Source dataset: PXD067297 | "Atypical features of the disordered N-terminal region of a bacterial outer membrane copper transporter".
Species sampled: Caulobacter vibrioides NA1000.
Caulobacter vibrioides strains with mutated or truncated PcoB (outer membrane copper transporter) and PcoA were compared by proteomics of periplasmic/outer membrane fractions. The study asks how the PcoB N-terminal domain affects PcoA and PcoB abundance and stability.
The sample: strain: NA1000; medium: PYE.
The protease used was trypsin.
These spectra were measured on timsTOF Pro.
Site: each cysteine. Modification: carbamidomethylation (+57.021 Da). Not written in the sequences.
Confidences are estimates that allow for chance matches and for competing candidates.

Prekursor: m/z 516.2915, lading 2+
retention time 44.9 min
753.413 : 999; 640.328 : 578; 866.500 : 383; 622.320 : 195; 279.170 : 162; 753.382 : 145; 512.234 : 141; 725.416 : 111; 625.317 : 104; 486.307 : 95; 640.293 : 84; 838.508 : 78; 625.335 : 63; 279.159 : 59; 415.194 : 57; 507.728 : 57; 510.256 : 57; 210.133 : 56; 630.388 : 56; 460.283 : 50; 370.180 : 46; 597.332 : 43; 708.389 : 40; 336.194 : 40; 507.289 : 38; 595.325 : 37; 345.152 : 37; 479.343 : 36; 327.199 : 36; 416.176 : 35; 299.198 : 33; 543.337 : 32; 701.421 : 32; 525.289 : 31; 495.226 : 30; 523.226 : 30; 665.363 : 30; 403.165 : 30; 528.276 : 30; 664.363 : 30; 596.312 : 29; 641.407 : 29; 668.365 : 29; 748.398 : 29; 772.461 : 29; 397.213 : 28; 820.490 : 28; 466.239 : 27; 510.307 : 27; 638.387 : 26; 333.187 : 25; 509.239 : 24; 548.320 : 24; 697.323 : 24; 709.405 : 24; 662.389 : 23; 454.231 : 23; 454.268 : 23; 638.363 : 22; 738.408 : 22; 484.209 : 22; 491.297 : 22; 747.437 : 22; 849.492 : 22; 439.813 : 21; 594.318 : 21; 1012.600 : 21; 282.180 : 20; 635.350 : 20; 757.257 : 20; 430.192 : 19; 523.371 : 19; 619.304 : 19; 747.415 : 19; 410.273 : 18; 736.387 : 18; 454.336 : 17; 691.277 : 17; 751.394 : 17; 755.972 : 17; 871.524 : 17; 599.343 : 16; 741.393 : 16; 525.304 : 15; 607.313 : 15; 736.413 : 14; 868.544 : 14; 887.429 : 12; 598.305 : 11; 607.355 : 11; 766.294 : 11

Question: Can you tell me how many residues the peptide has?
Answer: 9 residues.

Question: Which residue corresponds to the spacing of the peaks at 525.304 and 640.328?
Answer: Taking the difference yields 115.024, in agreement with aspartate (D), residue mass 115.027.

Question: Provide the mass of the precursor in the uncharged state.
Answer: 1030.568 Da, calculated as (m/z − 1.00728) × 2.

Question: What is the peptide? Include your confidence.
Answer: KPLADDILF (probable, 95%)

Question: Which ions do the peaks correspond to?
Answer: 279.170 is y2; 282.180 is PLA internal; 410.273 is b4; 512.234 is PLADD internal; 525.304 is b5; 625.317 is PLADDI internal; 640.328 is b6; 725.416 is a7; 736.387 is b7-NH3; 753.413 is b7; 838.508 is a8; 866.500 is b8

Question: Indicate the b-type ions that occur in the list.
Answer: b4, b5, b6, b7 and b8.